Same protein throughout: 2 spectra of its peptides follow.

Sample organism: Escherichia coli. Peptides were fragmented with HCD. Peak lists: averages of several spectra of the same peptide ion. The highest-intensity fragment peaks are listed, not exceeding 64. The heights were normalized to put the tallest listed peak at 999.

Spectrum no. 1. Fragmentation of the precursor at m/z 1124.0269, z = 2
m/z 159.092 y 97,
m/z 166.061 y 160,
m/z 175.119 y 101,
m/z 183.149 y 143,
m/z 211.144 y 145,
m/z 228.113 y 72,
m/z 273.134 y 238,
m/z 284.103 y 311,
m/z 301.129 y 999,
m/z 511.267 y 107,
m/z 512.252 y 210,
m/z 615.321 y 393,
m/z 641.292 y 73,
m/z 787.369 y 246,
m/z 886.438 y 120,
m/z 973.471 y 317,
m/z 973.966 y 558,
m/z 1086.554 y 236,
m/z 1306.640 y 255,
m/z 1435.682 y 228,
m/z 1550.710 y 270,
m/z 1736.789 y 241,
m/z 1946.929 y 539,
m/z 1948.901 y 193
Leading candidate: YHPLWDEGYLSVGDTHTTR, firm
Fragment assignments: b2 301.129 | y17^2 973.966 | y17 1946.929 | y5 615.321 | y9 973.471 | y14 1550.710 | y12 1306.640 | y7 787.369 | y15 1736.789 | a2 273.134 | y10 1086.554 | y13 1435.682 | int PLWD 512.252 | int PL 211.144 | int PL-28 183.149 | y8 886.438 | b4 511.267 | y1 175.119 | imm W 159.092 | int PLWDE 641.292

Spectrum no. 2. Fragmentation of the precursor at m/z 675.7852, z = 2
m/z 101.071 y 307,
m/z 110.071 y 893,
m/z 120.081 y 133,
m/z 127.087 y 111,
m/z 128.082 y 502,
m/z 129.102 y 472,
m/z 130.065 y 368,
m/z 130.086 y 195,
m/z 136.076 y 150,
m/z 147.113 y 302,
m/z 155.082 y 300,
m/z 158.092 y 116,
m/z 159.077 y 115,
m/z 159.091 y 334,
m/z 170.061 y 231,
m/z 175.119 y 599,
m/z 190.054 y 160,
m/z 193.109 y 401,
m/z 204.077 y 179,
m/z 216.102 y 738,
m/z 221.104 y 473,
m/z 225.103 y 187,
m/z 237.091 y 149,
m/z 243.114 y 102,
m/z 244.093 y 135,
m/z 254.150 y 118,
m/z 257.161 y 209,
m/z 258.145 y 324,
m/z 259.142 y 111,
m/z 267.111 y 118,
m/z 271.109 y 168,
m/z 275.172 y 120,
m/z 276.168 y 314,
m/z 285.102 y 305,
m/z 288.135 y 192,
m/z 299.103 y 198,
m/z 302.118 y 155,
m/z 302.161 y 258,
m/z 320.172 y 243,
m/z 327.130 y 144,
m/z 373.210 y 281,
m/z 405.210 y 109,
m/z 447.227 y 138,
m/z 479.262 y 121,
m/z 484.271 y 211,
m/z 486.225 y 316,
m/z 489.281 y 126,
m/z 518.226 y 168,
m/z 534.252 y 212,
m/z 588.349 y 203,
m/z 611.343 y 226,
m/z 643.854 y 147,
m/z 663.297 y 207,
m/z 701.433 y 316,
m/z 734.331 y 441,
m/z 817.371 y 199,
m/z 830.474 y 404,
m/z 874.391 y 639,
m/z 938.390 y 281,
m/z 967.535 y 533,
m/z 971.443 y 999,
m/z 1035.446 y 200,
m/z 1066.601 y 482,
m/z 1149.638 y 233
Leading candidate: WEPGM(+15.99)AEEETR, firm
Fragment assignments: y9-64 971.443 | y8-64 874.391 | y1 175.119 | y6 734.331 | imm W 159.091 | y9-64^2 486.225 | y2 276.168 | y8 938.390 | y4 534.252 | y5 663.297 | y9 1035.446 | y7-64 817.371 | a2 288.135 | y9^2 518.226 | y1-17 158.092 | y2-17 259.142 | y3 405.210

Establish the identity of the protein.
Phosphoadenosine 5'-phosphosulfate reductase (cysH, P17854).

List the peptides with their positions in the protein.
YHPLWDEGYLSVGDTHTTR (201-219), WEPGMAEEETR (221-231).

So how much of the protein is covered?
The covered part amounts to 30 of 244 residues (12%).